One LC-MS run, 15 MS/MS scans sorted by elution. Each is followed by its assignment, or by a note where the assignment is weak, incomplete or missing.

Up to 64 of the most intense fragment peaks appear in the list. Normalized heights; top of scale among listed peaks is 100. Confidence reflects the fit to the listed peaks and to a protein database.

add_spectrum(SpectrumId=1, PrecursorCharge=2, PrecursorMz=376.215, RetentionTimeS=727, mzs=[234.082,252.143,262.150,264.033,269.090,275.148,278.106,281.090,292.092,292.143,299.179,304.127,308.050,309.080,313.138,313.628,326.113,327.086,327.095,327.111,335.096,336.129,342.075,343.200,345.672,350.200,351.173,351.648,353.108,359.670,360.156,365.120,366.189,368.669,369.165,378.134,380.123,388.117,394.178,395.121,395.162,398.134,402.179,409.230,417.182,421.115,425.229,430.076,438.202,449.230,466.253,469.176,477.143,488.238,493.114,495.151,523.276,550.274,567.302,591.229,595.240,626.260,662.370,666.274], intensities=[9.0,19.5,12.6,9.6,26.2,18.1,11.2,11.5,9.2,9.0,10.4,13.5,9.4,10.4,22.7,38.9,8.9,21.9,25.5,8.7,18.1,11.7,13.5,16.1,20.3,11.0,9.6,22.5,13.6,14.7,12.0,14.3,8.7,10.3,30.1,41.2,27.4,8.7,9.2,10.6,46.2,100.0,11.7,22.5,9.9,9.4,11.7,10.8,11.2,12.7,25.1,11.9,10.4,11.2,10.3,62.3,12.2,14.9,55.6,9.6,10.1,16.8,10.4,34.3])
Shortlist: {"ALTGPHR": 0.90}
PTMs: none | Formula: C32H54N12O9 | Intensity explained: 15% | Bond coverage: 3 of 6 | Measured neutral mass: 750.415 Da | Residues the ladder does not order: A1-L2, P5-R7
Explained peaks:
mz,ion
275.148,y5-H2O++
343.200,b4
409.230,y3
449.230,y4-NH3
466.253,y4
550.274,y5-NH3
567.302,y5
662.370,y6-H2O

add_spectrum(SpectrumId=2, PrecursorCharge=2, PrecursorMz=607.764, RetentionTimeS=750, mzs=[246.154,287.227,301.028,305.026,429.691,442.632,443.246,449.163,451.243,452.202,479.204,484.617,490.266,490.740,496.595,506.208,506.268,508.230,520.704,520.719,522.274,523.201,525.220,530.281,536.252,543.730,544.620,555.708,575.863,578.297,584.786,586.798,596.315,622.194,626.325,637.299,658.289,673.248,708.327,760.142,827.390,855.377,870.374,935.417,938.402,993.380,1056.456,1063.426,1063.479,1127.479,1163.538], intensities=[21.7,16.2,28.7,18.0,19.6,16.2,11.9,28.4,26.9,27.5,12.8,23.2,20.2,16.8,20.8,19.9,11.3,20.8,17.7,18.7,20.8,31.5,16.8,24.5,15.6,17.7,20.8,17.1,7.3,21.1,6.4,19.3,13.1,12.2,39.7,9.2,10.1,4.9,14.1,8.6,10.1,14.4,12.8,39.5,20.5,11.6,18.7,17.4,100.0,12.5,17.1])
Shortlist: {"SASNM(+15.99)SEVM(+15.99)AR": 0.90}
PTMs: oxidation on M5 and oxidation on M9 | Formula: C45H79N15O20S2 | Intensity explained: 18% | Bond coverage: 5 of 10 | Measured neutral mass: 1213.513 Da | Residues the ladder does not order: S3-N4, S6-M9, A10-R11
Explained peaks:
mz,ion
246.154,y2
708.327,y6
855.377,y7
1056.456,y9
1063.479,y10-CH4SO
1127.479,y10

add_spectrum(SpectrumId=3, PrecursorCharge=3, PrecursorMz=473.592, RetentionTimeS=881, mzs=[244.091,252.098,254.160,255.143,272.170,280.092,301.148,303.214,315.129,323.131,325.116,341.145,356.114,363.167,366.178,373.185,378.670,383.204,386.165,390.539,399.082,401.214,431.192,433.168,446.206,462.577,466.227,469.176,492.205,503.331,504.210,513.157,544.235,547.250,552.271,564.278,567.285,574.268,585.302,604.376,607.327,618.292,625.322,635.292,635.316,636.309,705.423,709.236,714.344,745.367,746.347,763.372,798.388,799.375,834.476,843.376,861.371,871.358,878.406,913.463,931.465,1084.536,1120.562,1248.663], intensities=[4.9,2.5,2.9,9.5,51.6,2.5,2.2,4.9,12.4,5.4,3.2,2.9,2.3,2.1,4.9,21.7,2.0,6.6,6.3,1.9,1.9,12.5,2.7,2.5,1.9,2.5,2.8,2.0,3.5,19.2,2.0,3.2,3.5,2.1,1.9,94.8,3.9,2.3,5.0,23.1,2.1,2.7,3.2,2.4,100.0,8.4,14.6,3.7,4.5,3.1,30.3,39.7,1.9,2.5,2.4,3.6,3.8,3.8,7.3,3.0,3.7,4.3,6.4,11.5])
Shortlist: {"GLKGDNETTSLKR": 0.99}
PTMs: none | Formula: C58H103N19O22 | Intensity explained: 16% | Bond coverage: 7 of 12 | Measured neutral mass: 1417.754 Da | Residues the ladder does not order: G1-L2, G4-N6, S10-L11, K12-R13
Explained peaks:
mz,ion
303.214,y2
503.331,y4
552.271,y10-NH3++
567.285,b6-H2O
585.302,b6
604.376,y5
705.423,y6
714.344,b7
834.476,y7
1120.562,y10
1248.663,y11

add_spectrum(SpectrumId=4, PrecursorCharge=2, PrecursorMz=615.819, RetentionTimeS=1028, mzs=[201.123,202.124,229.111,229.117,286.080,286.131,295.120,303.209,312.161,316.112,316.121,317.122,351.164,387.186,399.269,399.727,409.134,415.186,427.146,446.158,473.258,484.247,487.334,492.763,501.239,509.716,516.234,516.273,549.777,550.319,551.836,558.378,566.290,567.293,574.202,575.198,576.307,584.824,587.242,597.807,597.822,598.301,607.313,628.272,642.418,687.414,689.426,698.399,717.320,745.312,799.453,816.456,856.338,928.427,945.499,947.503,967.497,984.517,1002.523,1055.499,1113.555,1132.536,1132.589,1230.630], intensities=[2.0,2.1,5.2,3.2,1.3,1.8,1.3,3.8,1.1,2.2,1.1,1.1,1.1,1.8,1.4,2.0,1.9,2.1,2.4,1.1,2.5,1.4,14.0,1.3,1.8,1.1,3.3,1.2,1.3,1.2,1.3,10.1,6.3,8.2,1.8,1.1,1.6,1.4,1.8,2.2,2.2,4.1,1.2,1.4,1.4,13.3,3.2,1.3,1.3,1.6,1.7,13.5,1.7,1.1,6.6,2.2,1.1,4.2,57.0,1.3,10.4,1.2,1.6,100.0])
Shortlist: {"VEGEEEAALKR": 0.99}
PTMs: none | Formula: C51H87N15O20 | Intensity explained: 77% | Bond coverage: 8 of 10 | Measured neutral mass: 1229.623 Da | Residues the ladder does not order: A8-L9, K10-R11
Explained peaks:
mz,ion
201.123,a2
229.117,b2
303.209,y2
316.112,int EGE
387.186,a4
399.269,y3-NH3
399.727,y7-H2O++
415.186,b4
473.258,y8++
487.334,y4
492.763,y9-H2O++
558.378,y5
566.290,y10++
607.313,p-NH3++
687.414,y6
816.456,y7
928.427,b9
945.499,y8
984.517,y9-H2O
1002.523,y9
1113.555,y10-H2O
1230.630,p

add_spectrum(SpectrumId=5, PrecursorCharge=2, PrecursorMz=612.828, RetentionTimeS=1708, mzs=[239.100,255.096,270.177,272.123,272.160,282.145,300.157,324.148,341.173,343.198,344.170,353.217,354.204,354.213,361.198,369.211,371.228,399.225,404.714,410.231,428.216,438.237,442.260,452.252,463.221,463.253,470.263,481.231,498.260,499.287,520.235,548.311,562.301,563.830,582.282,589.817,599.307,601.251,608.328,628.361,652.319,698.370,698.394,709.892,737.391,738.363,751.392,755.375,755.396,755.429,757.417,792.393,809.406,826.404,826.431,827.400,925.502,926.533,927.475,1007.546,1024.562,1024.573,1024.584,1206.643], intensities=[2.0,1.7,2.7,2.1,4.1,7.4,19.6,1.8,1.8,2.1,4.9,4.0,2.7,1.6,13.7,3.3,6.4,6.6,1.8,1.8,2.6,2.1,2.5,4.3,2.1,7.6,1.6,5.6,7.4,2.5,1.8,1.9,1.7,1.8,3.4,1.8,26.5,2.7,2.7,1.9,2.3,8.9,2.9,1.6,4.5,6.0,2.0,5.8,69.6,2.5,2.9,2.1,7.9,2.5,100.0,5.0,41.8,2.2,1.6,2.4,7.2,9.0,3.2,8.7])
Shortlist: {"EAVVAGVTHWR": 0.99}
PTMs: none | Formula: C55H85N17O15 | Intensity explained: 79% | Bond coverage: 9 of 10 | Measured neutral mass: 1223.641 Da | Residues the ladder does not order: W10-R11
Explained peaks:
mz,ion
272.160,a3
282.145,b3-H2O
300.157,b3
324.148,int HW
341.173,y5-NH3++
344.170,y2-NH3
361.198,y2
371.228,a4
399.225,b4
404.714,y7-H2O++
452.252,b5-H2O
463.253,y8++
470.263,b5
481.231,y3-NH3
498.260,y3
548.311,y10++
582.282,y4-NH3
599.307,y4
698.370,y5
737.391,y6-H2O
738.363,y6-NH3
755.396,y6
809.406,y7-NH3
826.431,y7
925.502,y8
1007.546,y9-NH3
1024.573,y9

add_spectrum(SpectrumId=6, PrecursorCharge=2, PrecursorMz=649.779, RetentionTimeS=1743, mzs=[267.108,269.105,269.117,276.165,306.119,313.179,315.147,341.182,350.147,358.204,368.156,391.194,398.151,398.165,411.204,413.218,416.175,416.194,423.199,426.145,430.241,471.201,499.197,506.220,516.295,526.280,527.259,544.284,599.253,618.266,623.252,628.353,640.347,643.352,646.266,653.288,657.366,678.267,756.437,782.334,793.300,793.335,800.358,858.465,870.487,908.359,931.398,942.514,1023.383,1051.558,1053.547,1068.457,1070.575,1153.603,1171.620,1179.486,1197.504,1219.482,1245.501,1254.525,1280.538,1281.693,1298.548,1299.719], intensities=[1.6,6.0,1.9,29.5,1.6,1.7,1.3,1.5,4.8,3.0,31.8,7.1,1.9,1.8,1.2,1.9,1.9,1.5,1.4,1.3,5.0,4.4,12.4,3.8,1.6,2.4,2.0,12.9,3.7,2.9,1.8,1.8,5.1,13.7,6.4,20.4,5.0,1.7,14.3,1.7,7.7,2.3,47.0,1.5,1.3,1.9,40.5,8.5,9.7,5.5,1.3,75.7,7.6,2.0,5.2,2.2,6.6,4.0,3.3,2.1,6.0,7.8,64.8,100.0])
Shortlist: {"TEHMFFDDTR": 0.99}
PTMs: none | Formula: C56H79N15O19S | Intensity explained: 60% | Bond coverage: 8 of 9 | Measured neutral mass: 1297.543 Da | Residues the ladder does not order: T9-R10
Explained peaks:
mz,ion
267.108,int EH
269.105,int HM
276.165,y2
350.147,b3-H2O
368.156,b3
391.194,y3
398.151,int EHM
416.175,int HMF
471.201,a4
499.197,b4
506.220,y4
599.253,y9++
646.266,b5
653.288,y5
793.335,b6
800.358,y6
908.359,b7
931.398,y7
1023.383,b8
1068.457,y8
1179.486,y9-H2O
1197.504,y9
1298.548,p
Probable second peptide in the scan: KTQWLVNPTGR, charge 2, m/z 650.36; its peaks: y4 430.241, b4 544.284, y6 643.352, b6 756.437, b7 870.487, y8 942.514, y9 1070.575, y10 1171.620

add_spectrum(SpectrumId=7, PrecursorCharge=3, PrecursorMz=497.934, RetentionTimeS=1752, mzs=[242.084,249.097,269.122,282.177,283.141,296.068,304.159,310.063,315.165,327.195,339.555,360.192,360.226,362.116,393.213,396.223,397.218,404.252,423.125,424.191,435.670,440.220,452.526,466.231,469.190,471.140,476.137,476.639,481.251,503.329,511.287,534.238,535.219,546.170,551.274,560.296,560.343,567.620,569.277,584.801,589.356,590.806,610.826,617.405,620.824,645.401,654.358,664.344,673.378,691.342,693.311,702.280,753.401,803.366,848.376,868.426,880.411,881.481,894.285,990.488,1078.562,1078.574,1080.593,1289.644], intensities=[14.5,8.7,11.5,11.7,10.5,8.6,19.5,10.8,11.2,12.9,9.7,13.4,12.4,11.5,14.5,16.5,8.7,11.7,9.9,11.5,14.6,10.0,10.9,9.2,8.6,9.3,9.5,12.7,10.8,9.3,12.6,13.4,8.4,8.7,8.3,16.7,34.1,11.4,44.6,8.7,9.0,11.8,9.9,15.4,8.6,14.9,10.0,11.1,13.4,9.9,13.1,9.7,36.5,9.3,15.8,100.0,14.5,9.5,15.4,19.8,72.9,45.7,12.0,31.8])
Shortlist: {"IAAGTPIDAIQHER": 0.90}
PTMs: none | Formula: C64H106N20O21 | Intensity explained: 30% | Bond coverage: 6 of 13 | Measured neutral mass: 1490.780 Da | Residues the ladder does not order: I1-T5, A9-I10, Q11-H12, E13-R14
Explained peaks:
mz,ion
304.159,y2
396.223,b5-H2O
424.191,y3-NH3
511.287,b6
569.277,y4
753.401,y6
868.426,y7
1078.562,y9

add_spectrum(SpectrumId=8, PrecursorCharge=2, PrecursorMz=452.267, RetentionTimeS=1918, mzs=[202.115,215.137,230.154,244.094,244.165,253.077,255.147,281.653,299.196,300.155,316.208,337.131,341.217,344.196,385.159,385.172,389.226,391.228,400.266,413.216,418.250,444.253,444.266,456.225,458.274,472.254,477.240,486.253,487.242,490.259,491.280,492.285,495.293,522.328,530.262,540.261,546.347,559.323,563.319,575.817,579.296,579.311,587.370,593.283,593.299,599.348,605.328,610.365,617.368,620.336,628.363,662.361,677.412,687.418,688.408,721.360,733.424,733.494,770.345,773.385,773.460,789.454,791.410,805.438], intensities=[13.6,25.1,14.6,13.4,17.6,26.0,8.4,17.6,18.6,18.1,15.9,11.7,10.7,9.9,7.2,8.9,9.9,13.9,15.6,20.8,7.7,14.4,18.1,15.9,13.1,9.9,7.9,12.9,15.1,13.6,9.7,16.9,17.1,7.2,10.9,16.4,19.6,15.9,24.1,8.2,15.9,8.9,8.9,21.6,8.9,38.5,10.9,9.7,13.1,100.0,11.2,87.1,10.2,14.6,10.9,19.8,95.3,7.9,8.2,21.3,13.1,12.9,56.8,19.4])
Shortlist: {"AVLGATFPK": 0.99}
PTMs: none | Formula: C43H70N10O11 | Intensity explained: 25% | Bond coverage: 6 of 8 | Measured neutral mass: 902.519 Da | Residues the ladder does not order: A1-V2, P8-K9
Explained peaks:
mz,ion
244.165,y2
341.217,b4
391.228,y3
492.285,y4
495.293,b6-H2O
563.319,y5
620.336,y6
733.424,y7

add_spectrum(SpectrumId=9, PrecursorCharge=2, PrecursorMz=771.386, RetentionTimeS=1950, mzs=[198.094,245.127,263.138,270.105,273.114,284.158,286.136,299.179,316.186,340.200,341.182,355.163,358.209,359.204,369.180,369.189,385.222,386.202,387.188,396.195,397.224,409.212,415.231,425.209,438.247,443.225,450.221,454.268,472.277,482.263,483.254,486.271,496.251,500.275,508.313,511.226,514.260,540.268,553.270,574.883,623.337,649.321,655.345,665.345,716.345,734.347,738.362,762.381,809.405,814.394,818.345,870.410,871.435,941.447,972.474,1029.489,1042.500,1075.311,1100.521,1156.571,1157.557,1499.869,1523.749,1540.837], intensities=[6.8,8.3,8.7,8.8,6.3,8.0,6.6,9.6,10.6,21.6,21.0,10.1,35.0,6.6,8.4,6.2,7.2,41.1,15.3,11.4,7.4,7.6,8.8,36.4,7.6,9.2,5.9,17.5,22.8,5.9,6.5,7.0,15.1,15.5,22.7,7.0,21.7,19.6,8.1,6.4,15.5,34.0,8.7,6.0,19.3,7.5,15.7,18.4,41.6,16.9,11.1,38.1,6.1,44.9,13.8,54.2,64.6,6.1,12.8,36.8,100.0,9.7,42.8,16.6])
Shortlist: {"VGETITAGYAMATTR": 0.90}
PTMs: none | Formula: C65H108N18O23S | Intensity explained: 21% | Bond coverage: 5 of 14 | Measured neutral mass: 1540.757 Da | Residues the ladder does not order: V1-E3, G8-R15
Explained peaks:
mz,ion
286.136,b3
359.204,y3-H2O
369.180,b4-H2O
387.188,b4
472.277,a5
482.263,b5-H2O
500.275,b5
762.381,p-H2O++
870.410,y8
941.447,y9
1042.500,y10

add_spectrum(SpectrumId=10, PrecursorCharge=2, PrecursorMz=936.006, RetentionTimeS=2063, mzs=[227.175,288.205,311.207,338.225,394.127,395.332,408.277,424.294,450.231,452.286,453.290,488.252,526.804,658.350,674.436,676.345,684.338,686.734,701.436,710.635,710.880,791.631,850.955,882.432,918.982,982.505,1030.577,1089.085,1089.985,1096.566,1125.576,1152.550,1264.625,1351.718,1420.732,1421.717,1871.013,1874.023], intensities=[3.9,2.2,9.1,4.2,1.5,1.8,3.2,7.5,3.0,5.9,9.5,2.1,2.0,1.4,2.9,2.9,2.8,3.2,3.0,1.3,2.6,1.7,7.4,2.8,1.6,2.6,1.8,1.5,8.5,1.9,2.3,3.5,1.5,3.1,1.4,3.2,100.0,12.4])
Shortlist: {"LGPALPGLGNVHSHAFQR": 0.90}
PTMs: none | Formula: C84H131N27O22 | Intensity explained: 56% | Bond coverage: 5 of 17 | Measured neutral mass: 1869.997 Da | Residues the ladder does not order: L1-G2, P3-L5, P6-L8, G9-V11, H12-S13, H14-R18
Explained peaks:
mz,ion
424.294,a5
452.286,b5
658.350,y5
701.436,b8-H2O
850.955,y16++
882.432,y7
1152.550,y10
1871.013,p

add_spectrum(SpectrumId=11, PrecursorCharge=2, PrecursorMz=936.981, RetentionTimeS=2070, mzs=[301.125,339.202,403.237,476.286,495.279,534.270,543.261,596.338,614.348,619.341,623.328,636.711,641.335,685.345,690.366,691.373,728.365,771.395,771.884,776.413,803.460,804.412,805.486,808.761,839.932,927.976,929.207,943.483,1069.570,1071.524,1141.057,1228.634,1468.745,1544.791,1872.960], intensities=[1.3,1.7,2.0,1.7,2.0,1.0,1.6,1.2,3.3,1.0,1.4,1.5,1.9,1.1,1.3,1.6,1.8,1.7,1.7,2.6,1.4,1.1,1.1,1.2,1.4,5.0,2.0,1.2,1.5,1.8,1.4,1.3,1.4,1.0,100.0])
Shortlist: {"ALFATHYHELATLETR": 0.90}
PTMs: none | Formula: C85H129N23O25 | Intensity explained: 79% | Bond coverage: 9 of 15 | Measured neutral mass: 1871.947 Da | Residues the ladder does not order: A1-F3, H8-E9, T12-L13, E14-R16
Explained peaks:
mz,ion
403.237,b4
619.341,y5
623.328,b6-H2O
641.335,b6
685.345,y11++
690.366,y6
771.395,y13++
776.413,a7
803.460,y7
804.412,b7
927.976,p-H2O++
1069.570,y9
1468.745,b13
1872.960,p

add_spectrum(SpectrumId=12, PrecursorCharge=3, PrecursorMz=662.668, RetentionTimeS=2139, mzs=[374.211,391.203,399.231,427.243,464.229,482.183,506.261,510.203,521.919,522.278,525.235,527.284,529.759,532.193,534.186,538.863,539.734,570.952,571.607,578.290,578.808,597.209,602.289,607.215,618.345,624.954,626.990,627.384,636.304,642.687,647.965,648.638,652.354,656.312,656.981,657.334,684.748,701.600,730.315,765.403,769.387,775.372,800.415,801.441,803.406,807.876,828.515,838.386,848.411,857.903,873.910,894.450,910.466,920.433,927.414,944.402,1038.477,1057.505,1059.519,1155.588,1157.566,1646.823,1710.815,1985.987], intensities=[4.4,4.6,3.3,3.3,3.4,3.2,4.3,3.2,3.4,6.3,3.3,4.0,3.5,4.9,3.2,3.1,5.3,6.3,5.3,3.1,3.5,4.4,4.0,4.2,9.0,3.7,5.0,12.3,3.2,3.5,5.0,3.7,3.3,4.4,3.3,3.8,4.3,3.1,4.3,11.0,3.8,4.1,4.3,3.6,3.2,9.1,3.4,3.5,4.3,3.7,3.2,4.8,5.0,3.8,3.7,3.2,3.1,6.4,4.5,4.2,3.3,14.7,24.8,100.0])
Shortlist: {"KFPM(+15.99)LSKDEEFMLAQR": 0.90}
PTMs: oxidation on M4 | Formula: C88H140N22O26S2 | Intensity explained: 44% | Bond coverage: 5 of 15 | Measured neutral mass: 1984.982 Da | Residues the ladder does not order: K1-F2, P3-E9, M12-L13, A14-R16
Explained peaks:
mz,ion
374.211,y3
602.289,b10-H2O++
618.345,y5
656.981,p-NH3+++
765.403,y6
894.450,y7
920.433,y15-H2O++
1646.823,y14-CH4SO
1710.815,y14
1985.987,p

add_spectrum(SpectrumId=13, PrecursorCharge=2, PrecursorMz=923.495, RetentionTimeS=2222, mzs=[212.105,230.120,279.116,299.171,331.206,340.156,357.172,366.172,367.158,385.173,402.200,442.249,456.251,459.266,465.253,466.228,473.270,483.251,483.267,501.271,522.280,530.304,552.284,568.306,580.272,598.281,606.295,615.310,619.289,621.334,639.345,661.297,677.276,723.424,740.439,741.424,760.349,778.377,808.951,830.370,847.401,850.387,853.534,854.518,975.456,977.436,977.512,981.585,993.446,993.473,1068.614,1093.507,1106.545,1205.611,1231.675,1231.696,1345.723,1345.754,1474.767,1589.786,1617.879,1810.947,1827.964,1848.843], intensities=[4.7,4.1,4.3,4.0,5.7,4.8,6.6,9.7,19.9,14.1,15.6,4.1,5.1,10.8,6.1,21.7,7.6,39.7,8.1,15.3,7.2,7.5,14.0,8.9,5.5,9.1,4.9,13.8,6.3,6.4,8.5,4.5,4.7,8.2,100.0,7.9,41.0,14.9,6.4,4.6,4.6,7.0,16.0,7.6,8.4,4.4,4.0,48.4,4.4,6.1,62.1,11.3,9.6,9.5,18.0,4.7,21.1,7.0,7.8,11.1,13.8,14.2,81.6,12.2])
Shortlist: {"QTATVNYSGALPLAQGVR": 0.99}
PTMs: none | Formula: C80H132N24O26 | Intensity explained: 58% | Bond coverage: 11 of 17 | Measured neutral mass: 1844.975 Da | Residues the ladder does not order: Q1-T2, A3-T4, G9-A10, P12-L13, G16-R18
Explained peaks:
mz,ion
212.105,b2-H2O
331.206,y3
385.173,b4-NH3
402.200,b4
442.249,y4-NH3
459.266,y4
473.270,a5
483.251,b5-H2O
501.271,b5
530.304,y5
598.281,b6-NH3
615.310,b6
723.424,y7-NH3
740.439,y7
760.349,b7-H2O
778.377,b7
808.951,y16++
847.401,b8-H2O
853.534,y8
975.456,b10-H2O
981.585,y10
993.473,b10
1068.614,y11
1106.545,b11
1231.675,y12
1345.723,y13

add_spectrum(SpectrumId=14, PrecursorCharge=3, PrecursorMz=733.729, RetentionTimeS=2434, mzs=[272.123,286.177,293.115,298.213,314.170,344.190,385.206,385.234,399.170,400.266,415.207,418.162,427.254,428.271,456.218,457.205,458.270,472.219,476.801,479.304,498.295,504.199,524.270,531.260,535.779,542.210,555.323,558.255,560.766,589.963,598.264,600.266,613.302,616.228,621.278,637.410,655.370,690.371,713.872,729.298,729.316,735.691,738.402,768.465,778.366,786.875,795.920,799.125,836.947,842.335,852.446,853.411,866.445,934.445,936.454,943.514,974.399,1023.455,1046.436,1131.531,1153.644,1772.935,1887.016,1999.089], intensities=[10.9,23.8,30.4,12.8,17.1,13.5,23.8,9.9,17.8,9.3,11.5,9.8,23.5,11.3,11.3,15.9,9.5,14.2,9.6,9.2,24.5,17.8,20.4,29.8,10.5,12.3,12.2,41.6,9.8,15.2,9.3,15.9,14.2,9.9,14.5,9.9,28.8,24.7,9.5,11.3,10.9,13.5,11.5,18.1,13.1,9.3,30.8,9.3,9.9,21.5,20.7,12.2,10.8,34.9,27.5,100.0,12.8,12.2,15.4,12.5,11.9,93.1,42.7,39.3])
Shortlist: {"AEILALNKIDALDEETLAEK": 0.90}
PTMs: none | Formula: C96H163N23O35 | Intensity explained: 34% | Bond coverage: 7 of 19 | Measured neutral mass: 2198.165 Da | Residues the ladder does not order: A1-E2, L6-A11, D13-E14, E15-K20
Explained peaks:
mz,ion
286.177,a3
298.213,int ILA
314.170,b3
427.254,b4
498.295,b5
524.270,y9++
690.371,y6
934.445,y8
943.514,y17++
1772.935,y16
1999.089,y18

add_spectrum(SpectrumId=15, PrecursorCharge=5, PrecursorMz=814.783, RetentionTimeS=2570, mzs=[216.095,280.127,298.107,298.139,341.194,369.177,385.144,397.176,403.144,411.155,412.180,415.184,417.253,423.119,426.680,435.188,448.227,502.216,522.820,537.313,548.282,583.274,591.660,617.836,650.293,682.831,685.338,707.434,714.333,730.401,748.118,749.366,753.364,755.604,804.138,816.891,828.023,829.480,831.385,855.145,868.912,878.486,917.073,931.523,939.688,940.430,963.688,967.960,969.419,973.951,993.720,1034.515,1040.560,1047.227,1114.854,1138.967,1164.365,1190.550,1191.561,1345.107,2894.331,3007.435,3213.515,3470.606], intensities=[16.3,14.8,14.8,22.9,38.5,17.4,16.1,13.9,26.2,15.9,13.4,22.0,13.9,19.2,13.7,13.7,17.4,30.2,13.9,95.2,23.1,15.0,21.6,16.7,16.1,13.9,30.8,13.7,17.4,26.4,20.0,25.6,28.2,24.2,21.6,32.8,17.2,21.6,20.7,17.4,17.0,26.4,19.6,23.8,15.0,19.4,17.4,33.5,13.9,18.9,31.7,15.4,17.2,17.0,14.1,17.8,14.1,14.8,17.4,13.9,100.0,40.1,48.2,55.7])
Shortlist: {"VSEADVEEGFIGADDHDEHM(+15.99)DLRPPVVTIMGHVDHGK": 0.55, "none of these": 0.45}
Measured neutral mass: 4068.879 Da
Explained peaks:
mz,ion
298.139,b3-H2O
341.194,y3
369.177,b4-H2O
403.144,int SEAD
415.184,int EADV
502.216,b5
583.274,b6-H2O
749.366,y7
878.486,y16++
1191.561,y21-NH3++
2894.331,y26
3007.435,y27

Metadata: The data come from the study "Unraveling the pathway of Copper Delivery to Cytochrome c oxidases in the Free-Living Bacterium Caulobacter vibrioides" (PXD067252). Sample organism: Caulobacter vibrioides NA1000. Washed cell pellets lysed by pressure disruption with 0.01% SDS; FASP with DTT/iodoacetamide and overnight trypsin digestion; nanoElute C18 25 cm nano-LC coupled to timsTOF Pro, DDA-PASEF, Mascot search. Enzyme used for proteolysis: trypsin. The mass spectrometer was timsTOF Pro.